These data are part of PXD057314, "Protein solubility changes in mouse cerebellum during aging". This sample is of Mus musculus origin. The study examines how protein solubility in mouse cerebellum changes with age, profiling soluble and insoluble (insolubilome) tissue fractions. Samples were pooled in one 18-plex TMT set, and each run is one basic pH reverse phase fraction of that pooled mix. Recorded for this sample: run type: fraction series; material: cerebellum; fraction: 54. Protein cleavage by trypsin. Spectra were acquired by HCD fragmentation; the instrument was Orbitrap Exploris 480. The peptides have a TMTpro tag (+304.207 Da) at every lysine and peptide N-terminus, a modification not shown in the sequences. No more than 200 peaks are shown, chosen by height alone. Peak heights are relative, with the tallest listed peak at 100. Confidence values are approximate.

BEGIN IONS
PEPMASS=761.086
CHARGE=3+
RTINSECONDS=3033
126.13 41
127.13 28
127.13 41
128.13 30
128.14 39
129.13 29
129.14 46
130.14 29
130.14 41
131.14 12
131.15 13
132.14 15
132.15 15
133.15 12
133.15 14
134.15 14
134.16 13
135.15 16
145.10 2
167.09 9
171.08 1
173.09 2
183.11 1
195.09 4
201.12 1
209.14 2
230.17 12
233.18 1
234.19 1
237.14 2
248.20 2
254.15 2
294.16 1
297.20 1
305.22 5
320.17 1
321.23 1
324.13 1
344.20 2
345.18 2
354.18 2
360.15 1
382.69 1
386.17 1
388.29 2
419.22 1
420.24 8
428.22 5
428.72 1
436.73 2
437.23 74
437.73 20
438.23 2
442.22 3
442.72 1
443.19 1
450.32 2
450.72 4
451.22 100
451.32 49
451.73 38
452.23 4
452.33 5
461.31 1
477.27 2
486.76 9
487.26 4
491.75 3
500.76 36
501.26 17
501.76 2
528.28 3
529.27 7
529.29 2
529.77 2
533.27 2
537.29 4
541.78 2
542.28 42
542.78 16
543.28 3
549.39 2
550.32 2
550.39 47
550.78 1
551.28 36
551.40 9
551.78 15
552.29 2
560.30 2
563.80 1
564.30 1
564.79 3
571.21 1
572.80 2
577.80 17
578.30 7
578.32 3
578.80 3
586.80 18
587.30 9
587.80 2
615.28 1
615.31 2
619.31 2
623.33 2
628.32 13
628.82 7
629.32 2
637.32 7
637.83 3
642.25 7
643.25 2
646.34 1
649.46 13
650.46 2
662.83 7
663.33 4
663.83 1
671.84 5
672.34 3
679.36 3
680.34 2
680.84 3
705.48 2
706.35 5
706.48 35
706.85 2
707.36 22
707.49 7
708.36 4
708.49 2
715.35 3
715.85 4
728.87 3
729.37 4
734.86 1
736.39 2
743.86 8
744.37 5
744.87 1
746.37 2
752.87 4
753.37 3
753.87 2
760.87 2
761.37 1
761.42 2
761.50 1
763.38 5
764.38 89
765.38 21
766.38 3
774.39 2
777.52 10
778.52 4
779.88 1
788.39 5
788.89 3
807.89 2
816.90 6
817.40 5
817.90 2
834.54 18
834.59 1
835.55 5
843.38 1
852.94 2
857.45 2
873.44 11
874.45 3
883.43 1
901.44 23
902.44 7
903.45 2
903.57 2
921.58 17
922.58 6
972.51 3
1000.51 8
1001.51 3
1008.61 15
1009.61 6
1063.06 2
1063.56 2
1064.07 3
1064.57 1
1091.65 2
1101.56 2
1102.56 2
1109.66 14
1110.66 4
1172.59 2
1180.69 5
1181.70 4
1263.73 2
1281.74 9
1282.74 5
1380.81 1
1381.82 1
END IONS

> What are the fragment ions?
126.13 tag reporter, 127.13 tag reporter, 127.13 tag reporter, 128.13 tag reporter, 128.14 tag reporter, 129.13 tag reporter, 129.14 tag reporter, 130.14 tag reporter, 130.14 tag reporter, 131.14 tag reporter, 131.15 tag reporter, 132.14 tag reporter, 132.15 tag reporter, 133.15 tag reporter, 133.15 tag reporter, 134.15 tag reporter, 134.16 tag reporter, 135.15 tag reporter, 145.10 TA-CO internal, 167.09 GH-CO internal, 173.09 TA internal, 183.11 VT-H2O internal, 195.09 GH internal, 201.12 VT internal, 209.14 HV-CO internal, 237.14 HV internal, 294.16 GHV internal, 305.22 whole tag, 324.13 EGH internal, 420.24 b1, 442.22 b6-H2O^2, 442.72 b6-H2O^2 M+1, 451.22 b6^2, 451.32 y1, 451.73 b6^2 M+1, 452.23 b6^2 M+2, 452.33 y1 M+1, 477.27 b2, 491.75 b7-H2O^2, 500.76 b7^2, 501.26 b7^2 M+1, 501.76 b7^2 M+2, 542.28 b8-H2O^2, 542.78 b8-H2O^2 M+1, 543.28 b8-H2O^2 M+2, 550.32 a3, 550.39 y2, 551.28 b8^2, 551.40 y2 M+1, 551.78 b8^2 M+1, 552.29 b8^2 M+2, 560.30 b3-H2O, 577.80 b9-H2O^2, 578.30 b9-H2O^2 M+1, 578.32 b3, 578.80 b9-H2O^2 M+2, 586.80 b9^2, 587.30 b9^2 M+1, 587.80 b9^2 M+2, 628.32 b10-H2O^2, 628.82 b10-H2O^2 M+1, 629.32 b10-H2O^2 M+2, 637.32 b10^2, 637.83 b10^2 M+1, 649.46 y3, 650.46 y3 M+1, 671.84 b11-H2O^2, 672.34 b11-H2O^2 M+1, 679.36 a4, 680.84 b11^2, 706.48 y4, 707.36 b4, 707.49 y4 M+1, 708.36 b4 M+1, 708.49 y4 M+2, 715.35 b12-H2O^2, 715.85 b12-H2O^2 M+1, 736.39 a5, 743.86 b13-H2O^2, 744.37 b13-H2O^2 M+1, 744.87 b13-H2O^2 M+2, 746.37 b5-H2O, 752.87 b13^2, 753.37 b13^2 M+1, 753.87 b13^2 M+2, 764.38 b5, 765.38 b5 M+1, 766.38 b5 M+2, 777.52 y5, 778.52 y5 M+1, 788.39 b14^2, 788.89 b14^2 M+1, 807.89 b15-H2O^2, 816.90 b15^2, 817.40 b15^2 M+1, 817.90 b15^2 M+2, 834.54 y6, 835.55 y6 M+1, 873.44 a6, 874.45 a6 M+1, 883.43 b6-H2O, 901.44 b6, 902.44 b6 M+1, 903.45 b6 M+2, 903.57 y7-H2O, 921.58 y7, 922.58 y7 M+1, 972.51 a7, 1000.51 b7, 1001.51 b7 M+1, 1008.61 y8, 1009.61 y8 M+1, 1091.65 y9-H2O, 1101.56 b8, 1102.56 b8 M+1, 1109.66 y9, 1110.66 y9 M+1, 1172.59 b9, 1180.69 y10, 1181.70 y10 M+1, 1263.73 y11-H2O, 1281.74 y11, 1282.74 y11 M+1, 1380.81 y12, 1381.82 y12 M+1

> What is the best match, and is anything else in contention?
1) DGTEGHVTATSSGAGVVK: very strong

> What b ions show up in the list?
b1, b2, b3, b4, b5, b6, b7, b8, b9, b10, b11, b13, b14 and b15.

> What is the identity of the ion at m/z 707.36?
The peak at m/z 707.36 comes from b4, that is, the first 4 residues (DGTE), charge 1+.

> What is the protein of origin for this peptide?
Serine/threonine-protein kinase WNK1 (Wnk1, P83741), residues 1834 to 1851.